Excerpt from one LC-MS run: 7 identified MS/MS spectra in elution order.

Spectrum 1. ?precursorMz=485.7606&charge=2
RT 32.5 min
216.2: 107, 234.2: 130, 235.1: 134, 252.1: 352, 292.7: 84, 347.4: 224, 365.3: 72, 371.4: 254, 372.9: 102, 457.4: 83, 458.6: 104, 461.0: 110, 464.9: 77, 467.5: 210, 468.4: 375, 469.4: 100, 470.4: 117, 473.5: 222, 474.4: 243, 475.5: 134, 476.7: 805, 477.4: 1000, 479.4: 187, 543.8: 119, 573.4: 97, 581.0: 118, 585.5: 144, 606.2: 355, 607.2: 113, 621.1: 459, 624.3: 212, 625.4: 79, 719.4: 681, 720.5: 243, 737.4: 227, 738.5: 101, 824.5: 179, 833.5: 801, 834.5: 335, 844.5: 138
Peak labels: 347.4 = y3 | 719.4 = y6 | 833.5 = y7 | 252.1 = b2 | 365.3 = b3 | 624.3 = b5 | 737.4 = b6 | 824.5 = b7 | 216.2 = y2-H2O | 457.4 = y4-H2O | 235.1 = b2-NH3 | 234.2 = y2 or b2-H2O | 476.7 = precursor-H2O++ | 625.4 = b5 isotope | 720.5 = y6 isotope | 738.5 = b6 isotope | 834.5 = y7 isotope
First choice: HNLMQLSK
P(correct): 0.99
Calculated monoisotopic mass: 969.5066 Da | Mass error: +0.1 ppm | Share of listed intensity explained: 49% | Bond coverage: 6 of 7 | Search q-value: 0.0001 | Species: Magallana gigas

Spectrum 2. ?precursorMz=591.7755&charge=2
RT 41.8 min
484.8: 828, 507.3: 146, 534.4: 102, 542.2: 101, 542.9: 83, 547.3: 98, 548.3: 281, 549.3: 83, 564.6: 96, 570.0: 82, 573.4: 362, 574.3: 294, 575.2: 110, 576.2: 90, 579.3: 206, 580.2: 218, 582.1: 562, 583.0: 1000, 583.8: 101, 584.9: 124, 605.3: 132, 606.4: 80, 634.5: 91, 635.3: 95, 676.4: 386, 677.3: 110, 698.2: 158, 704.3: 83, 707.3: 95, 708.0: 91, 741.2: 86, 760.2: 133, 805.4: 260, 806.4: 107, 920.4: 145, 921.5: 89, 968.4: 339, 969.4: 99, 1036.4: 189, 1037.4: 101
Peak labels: 548.3 = y4 | 676.4 = y5 | 805.4 = y6 | 968.4 = y7 | 484.8 = y7++ | 507.3 = b4 | 635.3 = b5 | 1036.4 = b8 | 583.0 = precursor-H2O++ | 549.3 = y4 isotope | 677.3 = y5 isotope | 806.4 = y6 isotope | 969.4 = y7 isotope | 1037.4 = b8 isotope
First choice: VDYEQC[Carbamidomethyl]QIK
P(correct): 0.99
Calculated monoisotopic mass: 1181.5387 Da | Mass error: -1.9 ppm | Share of listed intensity explained: 51% | Bond coverage: 5 of 8 | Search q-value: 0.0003

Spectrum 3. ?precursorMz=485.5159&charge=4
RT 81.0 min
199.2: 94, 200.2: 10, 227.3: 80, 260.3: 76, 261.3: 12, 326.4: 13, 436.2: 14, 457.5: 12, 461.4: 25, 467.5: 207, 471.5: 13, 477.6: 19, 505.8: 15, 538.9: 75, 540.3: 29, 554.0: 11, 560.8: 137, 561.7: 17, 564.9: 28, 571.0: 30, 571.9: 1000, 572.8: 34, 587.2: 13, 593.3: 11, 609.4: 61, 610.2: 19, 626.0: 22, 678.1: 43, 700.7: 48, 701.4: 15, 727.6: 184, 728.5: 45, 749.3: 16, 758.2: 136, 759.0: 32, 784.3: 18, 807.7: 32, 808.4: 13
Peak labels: 260.3 = y2 | 700.7 = y11++ | 467.5 = y11+++ | 758.2 = y12++ | 807.7 = y13++ | 538.9 = y13+++ | 571.9 = y14+++ | 227.3 = b2 | 540.3 = b5 | 560.8 = b14+++ | 199.2 = a2
First choice: LLVVDPETDKYYKDIK
P(correct): 0.90
Calculated monoisotopic mass: 1938.0350 Da | Mass error: -0.3 ppm | Share of listed intensity explained: 72% | Bond coverage: 5 of 15 | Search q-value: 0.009

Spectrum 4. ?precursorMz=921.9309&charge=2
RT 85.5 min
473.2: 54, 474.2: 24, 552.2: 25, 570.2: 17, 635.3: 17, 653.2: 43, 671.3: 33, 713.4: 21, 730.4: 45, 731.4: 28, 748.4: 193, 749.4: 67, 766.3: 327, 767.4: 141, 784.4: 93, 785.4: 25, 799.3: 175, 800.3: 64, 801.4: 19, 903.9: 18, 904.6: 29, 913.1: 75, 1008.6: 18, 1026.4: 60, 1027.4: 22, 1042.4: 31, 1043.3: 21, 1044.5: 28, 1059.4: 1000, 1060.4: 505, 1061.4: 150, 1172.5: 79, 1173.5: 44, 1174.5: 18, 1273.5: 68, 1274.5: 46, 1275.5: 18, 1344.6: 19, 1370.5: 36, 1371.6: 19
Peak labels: 473.2 = y4 | 799.3 = y7 | 1059.4 = y9 | 1172.5 = y10 | 1273.5 = y11 | 1344.6 = y12 | 671.3 = b6 | 784.4 = b7 | 1044.5 = b9 | 1370.5 = b12 | 1042.4 = y9-NH3 | 552.2 = b5-H2O | 653.2 = b6-H2O | 766.3 = b7-H2O | 1026.4 = b9-H2O | 913.1 = precursor-H2O++ | 767.4 = b7-H2O isotope | 785.4 = b7 isotope | 800.3 = y7 isotope | 1027.4 = b9-H2O isotope | 1043.3 = y9-NH3 isotope | 1060.4 = y9 isotope | 1173.5 = y10 isotope | 1274.5 = y11 isotope | 1371.6 = b12 isotope
First choice: FYTSATIPYPNDPDNK
P(correct): 0.90
Calculated monoisotopic mass: 1841.8472 Da | Mass error: +0.0 ppm | Share of listed intensity explained: 82% | Bond coverage: 6 of 15 | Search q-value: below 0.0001

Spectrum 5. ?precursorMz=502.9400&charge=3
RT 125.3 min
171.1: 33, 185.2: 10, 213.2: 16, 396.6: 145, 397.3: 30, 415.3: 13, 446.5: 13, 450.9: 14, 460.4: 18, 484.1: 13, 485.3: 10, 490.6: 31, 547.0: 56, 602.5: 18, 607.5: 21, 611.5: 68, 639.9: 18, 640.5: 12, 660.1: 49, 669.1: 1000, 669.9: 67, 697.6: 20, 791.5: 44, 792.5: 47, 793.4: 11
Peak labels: 607.5 = y5 | 490.6 = y8++ | 547.0 = y9++ | 611.5 = y10++ | 669.1 = y11++ | 171.1 = b2 | 660.1 = y11-H2O++ | 397.3 = b4-H2O
First choice: GLDEIKDEFSLLK
P(correct): 0.99
Calculated monoisotopic mass: 1505.7977 Da | Mass error: +0.3 ppm | Share of listed intensity explained: 72% | Bond coverage: 5 of 12 | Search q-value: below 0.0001

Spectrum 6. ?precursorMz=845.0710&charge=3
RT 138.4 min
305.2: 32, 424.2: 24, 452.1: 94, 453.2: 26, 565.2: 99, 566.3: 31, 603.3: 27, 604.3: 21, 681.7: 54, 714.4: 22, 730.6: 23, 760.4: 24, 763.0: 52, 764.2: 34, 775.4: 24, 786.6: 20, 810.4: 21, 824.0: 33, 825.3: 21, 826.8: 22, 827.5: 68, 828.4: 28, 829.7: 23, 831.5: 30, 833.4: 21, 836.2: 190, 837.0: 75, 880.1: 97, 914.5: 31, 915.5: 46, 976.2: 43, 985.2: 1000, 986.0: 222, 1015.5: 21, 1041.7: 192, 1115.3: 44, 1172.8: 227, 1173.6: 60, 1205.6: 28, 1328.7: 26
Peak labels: 760.4 = y7 | 1205.6 = y11 | 603.3 = y11++ | 763.0 = y13++ | 836.2 = y14++ | 880.1 = y15++ | 985.2 = y17++ | 1041.7 = y18++ | 1115.3 = y19++ | 1172.8 = y20++ | 305.2 = b2 | 452.1 = b3 | 565.2 = b4 | 775.4 = b6 | 1328.7 = b10 | 1015.5 = b17++ | 827.5 = y14-H2O++ | 424.2 = a3 | 453.2 = b3 isotope | 566.3 = b4 isotope
First choice: [Acetyl]-M[Oxidation]DFLPISFYRPGYQAQGTPMR
P(correct): 0.99
Calculated monoisotopic mass: 2532.1930 Da | Mass error: -0.7 ppm | Share of listed intensity explained: 73% | Bond coverage: 10 of 20 | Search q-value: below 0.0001

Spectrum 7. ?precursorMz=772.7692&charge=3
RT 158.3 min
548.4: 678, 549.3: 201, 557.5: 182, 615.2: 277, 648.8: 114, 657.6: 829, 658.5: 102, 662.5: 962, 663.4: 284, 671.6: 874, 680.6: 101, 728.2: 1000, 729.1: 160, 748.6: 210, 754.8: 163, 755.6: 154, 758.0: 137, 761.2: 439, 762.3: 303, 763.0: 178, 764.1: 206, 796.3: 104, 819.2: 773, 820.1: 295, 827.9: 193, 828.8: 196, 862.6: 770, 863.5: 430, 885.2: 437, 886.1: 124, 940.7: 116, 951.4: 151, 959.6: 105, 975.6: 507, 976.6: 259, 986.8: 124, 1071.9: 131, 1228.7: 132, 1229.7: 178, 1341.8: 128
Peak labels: 548.4 = y4 | 662.5 = y5 | 862.6 = y7 | 975.6 = y8 | 680.6 = y11++ | 951.4 = y16++ | 986.8 = y17++ | 557.5 = b11++ | 1228.7 = b12 | 615.2 = b12++ | 1341.8 = b13 | 671.6 = b13++ | 728.2 = b14++ | 827.9 = b16++ | 885.2 = b17++ | 1071.9 = b20++ | 819.2 = b16-H2O++ | 549.3 = y4 isotope | 663.4 = y5 isotope | 863.5 = y7 isotope | 976.6 = y8 isotope
First choice: ATTAAVVETIRDIISLNPIYR
P(correct): 0.99
Calculated monoisotopic mass: 2315.2849 Da | Mass error: +0.4 ppm | Share of listed intensity explained: 68% | Bond coverage: 10 of 20 | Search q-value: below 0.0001

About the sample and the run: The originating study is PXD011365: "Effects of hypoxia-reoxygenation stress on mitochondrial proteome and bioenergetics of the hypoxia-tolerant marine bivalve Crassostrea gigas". The biological material was derived from Magallana gigas. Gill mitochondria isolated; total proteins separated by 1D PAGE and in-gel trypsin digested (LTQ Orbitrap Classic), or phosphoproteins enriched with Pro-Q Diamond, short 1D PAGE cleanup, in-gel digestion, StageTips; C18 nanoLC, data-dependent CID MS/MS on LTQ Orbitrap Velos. Experimental condition: material: gill mitochondria; extract: phosphoprotein-enriched mitochondrial proteins. Digest: trypsin. Fragmentation used: CID. Expect fragment mass errors of up to 0.5 m/z.